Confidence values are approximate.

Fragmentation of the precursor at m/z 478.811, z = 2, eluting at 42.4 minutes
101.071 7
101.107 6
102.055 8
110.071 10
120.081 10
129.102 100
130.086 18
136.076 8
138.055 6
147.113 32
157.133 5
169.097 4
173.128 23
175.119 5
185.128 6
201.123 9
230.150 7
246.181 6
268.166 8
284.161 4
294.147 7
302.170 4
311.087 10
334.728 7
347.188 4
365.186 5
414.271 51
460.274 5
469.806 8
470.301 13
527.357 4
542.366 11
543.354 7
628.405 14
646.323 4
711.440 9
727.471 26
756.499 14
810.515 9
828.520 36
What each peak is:
101.107	a1
129.102	y1-H2O
130.086	y1-NH3
147.113	y1
169.097	internal PA
173.128	internal TV-CO
201.123	internal TV
230.150	b2
246.181	y2
268.166	internal PAV
284.161	internal TVT-H2O
302.170	internal TVT
414.271	y4
469.806	p-H2O 2+
470.301	p-NH3 2+
527.357	y5
543.354	b5
628.405	y6
711.440	b7
727.471	y7
810.515	b8
828.520	y8
Candidate sequences:
* KTVTIPAVK [0.99]
Molecular formula: C44H81N11O12
Calculated monoisotopic mass: 955.6066 Da
Matched intensity: 75%
Bond coverage: 7 of 8
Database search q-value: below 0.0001
Order not fixed by the main ion series: P6-A7

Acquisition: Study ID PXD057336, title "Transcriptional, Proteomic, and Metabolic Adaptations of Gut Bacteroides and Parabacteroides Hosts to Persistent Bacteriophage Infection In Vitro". Cleavage enzyme: trypsin. Precursors were fragmented using HCD; instrument: Orbitrap Exploris 480.